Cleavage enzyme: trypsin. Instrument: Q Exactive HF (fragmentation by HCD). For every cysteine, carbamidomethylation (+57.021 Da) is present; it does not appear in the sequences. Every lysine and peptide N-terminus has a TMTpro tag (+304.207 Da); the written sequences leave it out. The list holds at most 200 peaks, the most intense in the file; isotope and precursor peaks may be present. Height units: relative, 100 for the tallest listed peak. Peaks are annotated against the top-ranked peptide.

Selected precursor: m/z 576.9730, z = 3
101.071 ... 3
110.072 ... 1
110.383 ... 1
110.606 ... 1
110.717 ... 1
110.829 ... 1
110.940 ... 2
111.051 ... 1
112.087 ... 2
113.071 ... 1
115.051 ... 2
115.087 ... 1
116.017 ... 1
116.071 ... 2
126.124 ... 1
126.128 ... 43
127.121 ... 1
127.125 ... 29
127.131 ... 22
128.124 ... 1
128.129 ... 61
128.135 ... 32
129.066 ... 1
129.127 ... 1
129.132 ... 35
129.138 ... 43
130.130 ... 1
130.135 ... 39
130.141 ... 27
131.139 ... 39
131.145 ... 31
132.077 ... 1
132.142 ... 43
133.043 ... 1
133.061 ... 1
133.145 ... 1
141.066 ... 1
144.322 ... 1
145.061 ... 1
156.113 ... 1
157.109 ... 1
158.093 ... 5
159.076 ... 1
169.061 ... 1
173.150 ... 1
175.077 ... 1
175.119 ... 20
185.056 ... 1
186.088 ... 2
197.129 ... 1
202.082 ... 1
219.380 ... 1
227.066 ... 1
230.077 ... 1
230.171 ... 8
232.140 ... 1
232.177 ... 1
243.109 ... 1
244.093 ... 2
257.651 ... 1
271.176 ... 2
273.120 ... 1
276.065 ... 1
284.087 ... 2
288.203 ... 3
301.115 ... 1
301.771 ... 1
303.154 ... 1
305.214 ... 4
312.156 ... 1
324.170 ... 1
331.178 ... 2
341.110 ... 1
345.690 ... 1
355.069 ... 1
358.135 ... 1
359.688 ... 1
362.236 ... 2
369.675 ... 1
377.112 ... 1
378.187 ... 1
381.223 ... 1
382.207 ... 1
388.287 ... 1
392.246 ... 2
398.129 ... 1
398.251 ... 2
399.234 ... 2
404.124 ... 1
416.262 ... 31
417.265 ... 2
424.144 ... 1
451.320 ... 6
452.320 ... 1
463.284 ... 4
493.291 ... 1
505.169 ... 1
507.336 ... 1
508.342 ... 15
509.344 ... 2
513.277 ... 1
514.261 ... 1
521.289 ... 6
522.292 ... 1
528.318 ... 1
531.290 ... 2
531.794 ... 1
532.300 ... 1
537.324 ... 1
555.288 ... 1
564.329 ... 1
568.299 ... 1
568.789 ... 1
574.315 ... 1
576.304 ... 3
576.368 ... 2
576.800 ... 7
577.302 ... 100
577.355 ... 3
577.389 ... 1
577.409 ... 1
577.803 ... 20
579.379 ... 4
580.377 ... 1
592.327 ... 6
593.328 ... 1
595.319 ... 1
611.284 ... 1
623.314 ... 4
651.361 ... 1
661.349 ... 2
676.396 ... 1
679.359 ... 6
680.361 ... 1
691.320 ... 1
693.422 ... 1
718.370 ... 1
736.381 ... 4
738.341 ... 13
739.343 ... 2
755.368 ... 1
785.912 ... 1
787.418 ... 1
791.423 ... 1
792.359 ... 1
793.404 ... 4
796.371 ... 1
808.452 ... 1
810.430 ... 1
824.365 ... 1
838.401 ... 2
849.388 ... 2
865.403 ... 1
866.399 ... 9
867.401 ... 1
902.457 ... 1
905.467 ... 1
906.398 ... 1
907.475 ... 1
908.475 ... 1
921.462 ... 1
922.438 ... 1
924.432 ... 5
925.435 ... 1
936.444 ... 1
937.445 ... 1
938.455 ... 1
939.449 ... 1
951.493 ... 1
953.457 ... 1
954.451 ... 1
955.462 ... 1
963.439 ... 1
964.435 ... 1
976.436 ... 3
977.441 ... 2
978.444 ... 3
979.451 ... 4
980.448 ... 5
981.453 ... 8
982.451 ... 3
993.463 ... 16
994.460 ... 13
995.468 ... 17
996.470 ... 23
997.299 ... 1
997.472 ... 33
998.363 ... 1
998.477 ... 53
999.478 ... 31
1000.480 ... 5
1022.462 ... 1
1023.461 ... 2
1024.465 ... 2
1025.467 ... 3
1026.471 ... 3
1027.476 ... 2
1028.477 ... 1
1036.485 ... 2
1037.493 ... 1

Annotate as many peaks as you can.
reporter	128.129
reporter	126.128
reporter	129.138
reporter	132.142
reporter	131.139
reporter	130.135
reporter	129.132
reporter	128.135
reporter	131.145
reporter	127.125
reporter	130.141
reporter	127.131
y2	508.342
y1	451.320
b3	592.327
b2	521.289
b4	679.359
b5	736.381
y3	579.379
cleaved tag	305.214
b6	793.404
immonium Q	101.071
b1	392.246
y2 M+1	509.344
b8	1036.485
b4-H2O	661.349
b5-H2O	718.370
y4	693.422
b3 M+1	593.328
reporter	128.124
y5-NH3	791.423
b7	921.462
b4 M+1	680.361
a3	564.329
y4-NH3	676.396
a2	493.291
a4	651.361
y3 M+1	580.377
b2 M+1	522.292
y1 M+1	452.320
b3-H2O	574.315
y5	808.452
reporter	133.145
reporter	126.124
reporter	129.127
reporter	130.130
reporter	127.121
b8 M+1	1037.493

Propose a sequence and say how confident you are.
1. SEASGGQDNAGK, probability 0.99

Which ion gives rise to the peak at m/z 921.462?
What appears at m/z 921.462 is b7, namely the first 7 residues (SEASGGQ), charge 1+.

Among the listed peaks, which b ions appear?
b1, b2, b3, b4, b5, b6, b7 and b8.